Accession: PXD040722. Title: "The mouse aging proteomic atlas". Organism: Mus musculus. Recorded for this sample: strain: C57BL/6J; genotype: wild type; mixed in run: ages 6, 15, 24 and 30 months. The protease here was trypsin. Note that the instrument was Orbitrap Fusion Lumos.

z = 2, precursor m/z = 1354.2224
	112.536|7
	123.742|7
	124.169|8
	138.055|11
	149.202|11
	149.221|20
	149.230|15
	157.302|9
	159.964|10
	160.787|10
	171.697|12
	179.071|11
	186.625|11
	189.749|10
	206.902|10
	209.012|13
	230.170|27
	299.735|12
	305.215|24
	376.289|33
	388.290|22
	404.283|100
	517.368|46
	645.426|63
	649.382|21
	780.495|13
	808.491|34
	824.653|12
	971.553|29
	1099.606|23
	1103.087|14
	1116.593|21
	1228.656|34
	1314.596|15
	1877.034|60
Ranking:
1) [TMTpro]-VLQYYQESEK[TMTpro]PEELGSVT [firm, 99%]
Modifications: a TMTpro tag on the N-terminus and a TMTpro tag on K10
Formula: C109[13C]14H193N23[15N]4O40
Theoretical neutral mass: 2706.4249 Da
Error: +2.0 ppm
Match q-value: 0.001
From protein: Mitochondrial carrier homolog 2 (Mtch2, Q791V5)
Protein positions: 91-108
Peaks accounted for:
404.283 b1
517.368 b2
645.426 b3
808.491 b4
971.553 b5
1099.606 b6
1228.656 b7
1877.034 b10
1116.593 b13^2
376.289 a1
780.495 a4
649.382 internal SEK[TMTpro]
305.215 tag ion